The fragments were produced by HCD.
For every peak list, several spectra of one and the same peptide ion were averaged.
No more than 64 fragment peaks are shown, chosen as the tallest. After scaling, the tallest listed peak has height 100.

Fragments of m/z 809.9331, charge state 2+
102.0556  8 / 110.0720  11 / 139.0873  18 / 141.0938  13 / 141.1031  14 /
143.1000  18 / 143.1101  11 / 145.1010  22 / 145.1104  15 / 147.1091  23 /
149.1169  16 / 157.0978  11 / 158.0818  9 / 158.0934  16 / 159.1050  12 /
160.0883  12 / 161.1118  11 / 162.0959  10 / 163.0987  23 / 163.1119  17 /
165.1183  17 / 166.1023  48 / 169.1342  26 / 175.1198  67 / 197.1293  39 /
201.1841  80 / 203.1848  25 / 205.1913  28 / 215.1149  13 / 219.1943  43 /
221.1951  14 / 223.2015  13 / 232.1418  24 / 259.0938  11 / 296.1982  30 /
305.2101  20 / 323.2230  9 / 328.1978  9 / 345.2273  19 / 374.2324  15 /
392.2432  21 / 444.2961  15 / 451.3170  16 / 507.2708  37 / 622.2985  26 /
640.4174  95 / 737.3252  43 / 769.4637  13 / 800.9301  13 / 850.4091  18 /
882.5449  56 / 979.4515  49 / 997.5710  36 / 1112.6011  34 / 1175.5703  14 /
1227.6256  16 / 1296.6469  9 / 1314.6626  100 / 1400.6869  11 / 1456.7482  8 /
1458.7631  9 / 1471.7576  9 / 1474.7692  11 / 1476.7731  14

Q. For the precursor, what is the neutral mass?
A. Result 1617.852 Da; calc: (m/z − 1.00728) × 2.

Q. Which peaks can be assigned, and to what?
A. y1 (175.1198); y2 (232.1418); y3 (345.2273); y4 (444.2961); y6 (640.4174); y7 (769.4637); y8 (882.5449); y9 (997.5710); y10 (1112.6011); y11 (1227.6256); b1 (392.2432); b2 (507.2708); b3 (622.2985); b4 (737.3252); b5 (850.4091); b6 (979.4515); b8 (1175.5703); y1-NH3 (158.0934); y2-NH3 (215.1149); y3-NH3 (328.1978); precursor-H2O++ (800.9301); int PV-CO (169.1342); int PV (197.1293); int PVV (296.1982); immonium E (102.0556); whole tag (305.2101)

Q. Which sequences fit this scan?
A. [+304.2054]-SDDDLEPVVIGR [99%]

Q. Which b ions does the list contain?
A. b1, b2, b3, b4, b5, b6 and b8.

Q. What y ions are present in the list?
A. y1, y2, y3, y4, y6, y7, y8, y9, y10 and y11.